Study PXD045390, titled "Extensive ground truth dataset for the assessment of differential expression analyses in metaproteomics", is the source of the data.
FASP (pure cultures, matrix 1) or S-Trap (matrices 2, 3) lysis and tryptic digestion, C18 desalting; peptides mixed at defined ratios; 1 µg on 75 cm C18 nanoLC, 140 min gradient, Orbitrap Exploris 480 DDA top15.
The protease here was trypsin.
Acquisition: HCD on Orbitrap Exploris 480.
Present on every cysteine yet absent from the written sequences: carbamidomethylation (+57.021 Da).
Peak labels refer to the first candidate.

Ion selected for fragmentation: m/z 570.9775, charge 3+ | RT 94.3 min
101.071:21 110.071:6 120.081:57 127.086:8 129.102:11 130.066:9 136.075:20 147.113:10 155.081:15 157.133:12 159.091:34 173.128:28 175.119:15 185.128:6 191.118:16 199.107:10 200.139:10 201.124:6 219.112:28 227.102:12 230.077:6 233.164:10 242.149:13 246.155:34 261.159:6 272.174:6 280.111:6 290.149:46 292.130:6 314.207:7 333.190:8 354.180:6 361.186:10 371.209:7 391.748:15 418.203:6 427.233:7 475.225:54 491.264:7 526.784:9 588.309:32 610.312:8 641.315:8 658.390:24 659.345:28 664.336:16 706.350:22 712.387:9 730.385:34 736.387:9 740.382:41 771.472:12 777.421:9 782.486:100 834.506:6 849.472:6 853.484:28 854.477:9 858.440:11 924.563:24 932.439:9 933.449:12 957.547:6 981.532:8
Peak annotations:
  101.071 imm. Q
  159.091 imm. W
  175.119 y1
  230.077 int GGD
  242.149 int ALG
  246.155 y2
  361.186 y3
  418.203 y4
  427.233 b7²⁺
  475.225 y5
  491.264 b8²⁺
  526.784 b9²⁺
  588.309 y6
  641.315 b5
  659.345 y7
  712.387 a6
  730.385 y8
  740.382 b6
  858.440 y9
  981.532 b8
Top hit: NRWPSVLQAALGGDAR, fairly high
Mods: none; Molecular formula: C74H119N25O22; Mass error: +8.5 ppm; Share of listed intensity explained: 36%; Measured neutral mass: 1709.911 Da; Stretches of unproven order: N1-S5
Another precursor seems to contribute: HQLDLGIPEPSAFER, charge 3, m/z 570.29; its peaks: b6 664.336, y6 706.350, b7 777.421, y8 932.439